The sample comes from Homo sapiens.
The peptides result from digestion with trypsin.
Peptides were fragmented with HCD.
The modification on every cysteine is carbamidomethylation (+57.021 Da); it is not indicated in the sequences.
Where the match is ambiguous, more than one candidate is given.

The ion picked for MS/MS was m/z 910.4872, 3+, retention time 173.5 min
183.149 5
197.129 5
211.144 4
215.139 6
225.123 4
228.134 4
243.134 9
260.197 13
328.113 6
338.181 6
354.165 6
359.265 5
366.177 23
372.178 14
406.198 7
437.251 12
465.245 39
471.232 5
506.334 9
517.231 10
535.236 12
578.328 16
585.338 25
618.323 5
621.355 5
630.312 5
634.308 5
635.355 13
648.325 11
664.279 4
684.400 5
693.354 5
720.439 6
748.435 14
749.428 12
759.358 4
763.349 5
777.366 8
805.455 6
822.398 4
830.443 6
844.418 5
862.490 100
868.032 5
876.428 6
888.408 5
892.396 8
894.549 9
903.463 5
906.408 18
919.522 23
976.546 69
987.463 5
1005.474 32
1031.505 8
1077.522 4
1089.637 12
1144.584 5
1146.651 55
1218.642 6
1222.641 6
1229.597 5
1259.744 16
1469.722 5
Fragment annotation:
y2	260.197
y3	359.265
y4	506.334
y5	621.355
y6	749.428
y7	862.490
y8	919.522
y9	976.546
y10	1089.637
y11	1146.651
y12	1259.744
b2	243.134
b3	372.178
b4	535.236
b5	648.325
b6	777.366
b7	906.408
b8	1005.474
b13	1469.722
y16-NH3 2+	805.455
b2-H2O	225.123
b3-H2O	354.165
b4-H2O	517.231
b5-H2O	630.312
b6-H2O	759.358
b7-H2O	888.408
b8-H2O	987.463
a2	215.139
int(VP)	197.129
int(GIG)	228.134
int(PPGN)	366.177
int(LEY)	406.198
int(PPGNV)	465.245
int(PPGNVL)	578.328
Best candidate: ELEYLEEVPPGNVLGIGGLQDFVLK selected as M+1 - 0.85
Modifications: none; Calculated monoisotopic mass: 2727.4371 Da; Cleavages seen: 18 of 24; From protein: Elongation factor-like GTPase 1 (EFL1, Q7Z2Z2); Position in protein: 570-594; Species: Homo sapiens; Observed mass: 2728.440 Da (M+1 peak); Stretches of unproven order: E1-L2, P9-V13, L24-K25